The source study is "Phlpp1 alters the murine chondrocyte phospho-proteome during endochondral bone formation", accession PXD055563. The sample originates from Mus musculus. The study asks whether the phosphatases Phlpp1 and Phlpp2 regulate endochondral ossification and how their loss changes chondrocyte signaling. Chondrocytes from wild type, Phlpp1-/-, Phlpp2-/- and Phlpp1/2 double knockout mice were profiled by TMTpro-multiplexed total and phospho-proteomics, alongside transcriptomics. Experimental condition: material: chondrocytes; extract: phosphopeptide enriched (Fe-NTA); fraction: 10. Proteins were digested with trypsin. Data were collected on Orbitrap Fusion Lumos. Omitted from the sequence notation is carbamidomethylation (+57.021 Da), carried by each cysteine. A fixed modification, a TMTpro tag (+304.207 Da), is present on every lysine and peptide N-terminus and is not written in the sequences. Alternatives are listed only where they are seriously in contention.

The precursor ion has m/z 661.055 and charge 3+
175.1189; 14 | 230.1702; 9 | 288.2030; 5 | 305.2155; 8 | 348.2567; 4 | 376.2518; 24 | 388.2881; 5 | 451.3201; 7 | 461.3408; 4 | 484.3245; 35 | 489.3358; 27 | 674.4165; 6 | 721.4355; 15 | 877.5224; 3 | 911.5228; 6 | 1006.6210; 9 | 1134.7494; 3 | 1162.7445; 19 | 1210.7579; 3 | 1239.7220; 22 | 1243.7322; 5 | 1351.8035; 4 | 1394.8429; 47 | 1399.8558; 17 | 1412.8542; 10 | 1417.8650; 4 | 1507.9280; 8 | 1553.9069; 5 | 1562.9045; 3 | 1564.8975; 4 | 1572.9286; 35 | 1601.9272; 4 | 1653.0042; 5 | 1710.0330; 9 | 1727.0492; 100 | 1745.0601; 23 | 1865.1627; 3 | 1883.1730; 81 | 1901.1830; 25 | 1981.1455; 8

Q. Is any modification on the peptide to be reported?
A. Yes, report phosphorylation on S9.

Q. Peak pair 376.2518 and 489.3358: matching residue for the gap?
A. A residue mass of 113.0841, that of leucine or isoleucine (L/I), matches the observed gap of 113.0840.

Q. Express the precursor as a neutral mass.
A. Multiplying (m/z − 1.00728) by 3 gives a neutral mass of 1980.143 Da.

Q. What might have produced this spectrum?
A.
1) AIPSGKPAS[+79.9663]PVLR (very strong)

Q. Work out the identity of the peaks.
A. 1394.8429 is y11-H3PO4, 484.3245 is y4, 489.3358 is b2, 376.2518 is b1, 1162.7445 is b6, 1399.8558 is b9-H3PO4, 721.4355 is y7-H3PO4, 175.1189 is y1, 305.2155 is cleaved tag, 1981.1455 is prec, 1507.9280 is y12-H3PO4, 674.4165 is internal PSGK, 288.2030 is y2, 461.3408 is a2, 348.2567 is a1, 1134.7494 is a6, 1210.7579 is y9-H3PO4

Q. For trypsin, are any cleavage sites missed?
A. None were missed.